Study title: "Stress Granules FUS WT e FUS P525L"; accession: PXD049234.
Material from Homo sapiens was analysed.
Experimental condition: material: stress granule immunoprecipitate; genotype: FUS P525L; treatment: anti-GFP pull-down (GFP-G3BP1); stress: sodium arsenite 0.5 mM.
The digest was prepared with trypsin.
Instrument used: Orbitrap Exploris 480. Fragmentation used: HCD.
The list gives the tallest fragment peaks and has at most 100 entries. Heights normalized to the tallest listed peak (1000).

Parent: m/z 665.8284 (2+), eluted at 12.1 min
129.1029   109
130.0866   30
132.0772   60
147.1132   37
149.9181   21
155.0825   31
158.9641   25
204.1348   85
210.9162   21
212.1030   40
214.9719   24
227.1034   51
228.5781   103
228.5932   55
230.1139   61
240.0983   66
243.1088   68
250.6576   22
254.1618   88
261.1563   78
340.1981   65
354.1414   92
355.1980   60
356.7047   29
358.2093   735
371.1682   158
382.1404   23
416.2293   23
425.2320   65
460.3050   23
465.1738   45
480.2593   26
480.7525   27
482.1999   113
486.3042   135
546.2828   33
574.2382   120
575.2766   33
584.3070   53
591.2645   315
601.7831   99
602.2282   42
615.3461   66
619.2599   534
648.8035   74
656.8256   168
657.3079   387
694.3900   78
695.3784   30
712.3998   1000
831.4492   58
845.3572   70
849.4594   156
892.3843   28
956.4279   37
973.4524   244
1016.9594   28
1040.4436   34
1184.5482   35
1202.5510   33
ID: (pyro)-QQNQHPEKPGGK
Confidence in the match: 0.99
Modifications: cyclisation to pyroglutamate on the N-terminus
Chemical formula: C56H87N19O19
Mass error: -0.2 ppm
Bond coverage: 10 of 11
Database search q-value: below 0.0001
From protein: Pericentriolar material 1 protein (PCM1, Q15154)
Species: Homo sapiens
Measured neutral mass: 1329.642 Da
Residues the ladder does not order: Q1-Q2
Labelled peaks:
147.11,y1
204.13,y2
261.16,y3
358.21,y4
486.30,y5
615.35,y6
712.40,y7
356.70,y7++
849.46,y8
425.23,y8++
546.28,y10++
240.10,b2
354.14,b3
482.20,b4
619.26,b5
845.36,b7
973.45,b8
1184.55,b11
129.10,y1-H2O
130.09,y1-NH3
340.20,y4-H2O
694.39,y7-H2O
695.38,y7-NH3
831.45,y8-H2O
416.23,y8-H2O++
480.26,y9-H2O++
480.75,y9-NH3++
465.17,b4-NH3
602.23,b5-NH3
956.43,b8-NH3
212.10,a2
591.26,a5
656.83,p-H2O++
155.08,internal PG
227.10,internal PE
243.11,internal QN
355.20,internal PEK
371.17,internal QNQ